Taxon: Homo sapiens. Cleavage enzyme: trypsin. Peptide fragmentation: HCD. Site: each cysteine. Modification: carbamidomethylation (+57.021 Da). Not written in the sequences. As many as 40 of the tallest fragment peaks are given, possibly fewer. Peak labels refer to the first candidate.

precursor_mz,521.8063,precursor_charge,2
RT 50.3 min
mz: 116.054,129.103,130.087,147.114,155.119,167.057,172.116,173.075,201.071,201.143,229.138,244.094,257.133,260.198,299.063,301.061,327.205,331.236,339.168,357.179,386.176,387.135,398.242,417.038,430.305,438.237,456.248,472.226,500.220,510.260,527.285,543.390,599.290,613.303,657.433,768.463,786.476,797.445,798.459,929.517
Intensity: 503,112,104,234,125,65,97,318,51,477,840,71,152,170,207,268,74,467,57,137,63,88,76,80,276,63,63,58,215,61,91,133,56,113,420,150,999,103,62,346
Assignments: {"147.11": "y(1)", "260.20": "y(2)", "331.24": "y(3)", "430.31": "y(4)", "543.39": "y(5)", "657.43": "y(6)", "786.48": "y(7)", "129.10": "y(1)-H2O", "130.09": "y(1)-NH3", "768.46": "y(7)-H2O", "327.21": "int NLV", "339.17": "int ENL-H2O", "357.18": "int ENL", "398.24": "int NLVA", "456.25": "int ENLV"}
Top hit: [Acetyl]-LTENLVALK 90%
Elemental formula: C47H83N11O15; Intensity explained: 43%; Measured neutral mass: 1041.598 Da